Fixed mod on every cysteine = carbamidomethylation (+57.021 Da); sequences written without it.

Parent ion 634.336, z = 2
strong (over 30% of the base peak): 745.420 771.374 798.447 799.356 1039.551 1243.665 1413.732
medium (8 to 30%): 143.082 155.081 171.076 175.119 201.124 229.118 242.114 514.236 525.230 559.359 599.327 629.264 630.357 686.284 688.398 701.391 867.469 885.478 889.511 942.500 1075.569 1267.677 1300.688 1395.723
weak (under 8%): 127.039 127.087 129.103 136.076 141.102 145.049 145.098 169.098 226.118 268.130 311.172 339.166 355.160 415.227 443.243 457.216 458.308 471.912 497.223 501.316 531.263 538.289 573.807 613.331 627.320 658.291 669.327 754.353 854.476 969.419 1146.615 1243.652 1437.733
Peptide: VEPGSPAEAAALR
Confidence: high, 99%
Elemental formula: C54H90N16O19
Share of listed intensity explained: 34%
Cleavages seen: 8 of 12
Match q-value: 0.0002
Source protein: Na(+)/H(+) exchange regulatory cofactor NHE-RF2 (NHERF2, Q15599)
Location: 39-51
Taxon: Homo sapiens
Neutral mass: 1266.657 Da
Order taken from the database: V1-E2, A9-L12
Assigned peaks: 175.119 (y1+) | 201.124 (a2+) | 229.118 (b2+) | 242.114 (int PGS) | 339.166 (int PGSP) | 443.243 (y9++) | 501.316 (y5+) | 613.331 (y6-NH3+) | 630.357 (y6+) | 701.391 (y7+) | 798.447 (y8+) | 867.469 (y9-H2O+) | 885.478 (y9+) | 942.500 (y10+) | 1039.551 (y11+)

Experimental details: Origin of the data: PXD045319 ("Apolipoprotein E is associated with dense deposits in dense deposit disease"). Taxon: Homo sapiens. Sample details: material: laser-microdissected glomeruli (FFPE kidney biopsy). Digest: trypsin.